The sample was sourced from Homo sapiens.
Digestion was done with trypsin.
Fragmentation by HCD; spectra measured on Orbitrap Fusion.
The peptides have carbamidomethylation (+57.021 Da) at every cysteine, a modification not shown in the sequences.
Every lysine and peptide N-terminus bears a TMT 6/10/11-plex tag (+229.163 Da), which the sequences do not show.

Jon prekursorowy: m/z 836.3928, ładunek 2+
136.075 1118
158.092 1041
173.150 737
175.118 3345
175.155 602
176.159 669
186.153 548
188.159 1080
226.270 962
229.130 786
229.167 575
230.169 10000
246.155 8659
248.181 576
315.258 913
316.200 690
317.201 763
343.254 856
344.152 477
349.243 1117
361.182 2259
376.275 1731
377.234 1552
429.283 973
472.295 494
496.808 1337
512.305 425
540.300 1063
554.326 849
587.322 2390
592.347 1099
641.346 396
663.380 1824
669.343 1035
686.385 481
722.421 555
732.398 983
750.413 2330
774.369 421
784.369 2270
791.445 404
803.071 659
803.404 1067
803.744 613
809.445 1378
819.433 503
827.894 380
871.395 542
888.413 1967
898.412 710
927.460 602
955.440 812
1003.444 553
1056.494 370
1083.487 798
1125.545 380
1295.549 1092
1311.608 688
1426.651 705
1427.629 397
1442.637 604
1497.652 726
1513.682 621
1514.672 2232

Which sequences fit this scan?
FYEDNGQLDDAR, firm, 99%

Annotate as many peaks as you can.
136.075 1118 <imm. Y>
158.092 1041 <y1-NH3>
173.150 737 <?>
175.118 3345 <y1>
175.155 602 <?>
176.159 669 <?>
186.153 548 <?>
188.159 1080 <?>
226.270 962 <?>
229.130 786 <y2-NH3>
229.167 575 <?>
230.169 10000 <cleaved tag>
246.155 8659 <y2>
248.181 576 <?>
315.258 913 <?>
316.200 690 <?>
317.201 763 <?>
343.254 856 <?>
344.152 477 <y3-NH3>
349.243 1117 <a1>
361.182 2259 <y3>
376.275 1731 <?>
377.234 1552 <b1>
429.283 973 <?>
472.295 494 <?>
496.808 1337 <?>
512.305 425 <a2>
540.300 1063 <b2>
554.326 849 <?>
587.322 2390 <?>
592.347 1099 <?>
641.346 396 <a3>
663.380 1824 <?>
669.343 1035 <b3>
686.385 481 <?>
722.421 555 <?>
732.398 983 <?>
750.413 2330 <?>
774.369 421 <y7>
784.369 2270 <b4>
791.445 404 <?>
803.071 659 <?>
803.404 1067 <?>
803.744 613 <?>
809.445 1378 <?>
819.433 503 <?>
827.894 380 <?>
871.395 542 <y8-NH3>
888.413 1967 <y8>
898.412 710 <b5>
927.460 602 <?>
955.440 812 <b6>
1003.444 553 <y9>
1056.494 370 <?>
1083.487 798 <b7>
1125.545 380 <?>
1295.549 1092 <y11>
1311.608 688 <b9>
1426.651 705 <b10>
1427.629 397 <?>
1442.637 604 <?>
1497.652 726 <b11>
1513.682 621 <?>
1514.672 2232 <?>

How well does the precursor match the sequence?
The error is -1.7 ppm, given a calculated m/z of 836.3942.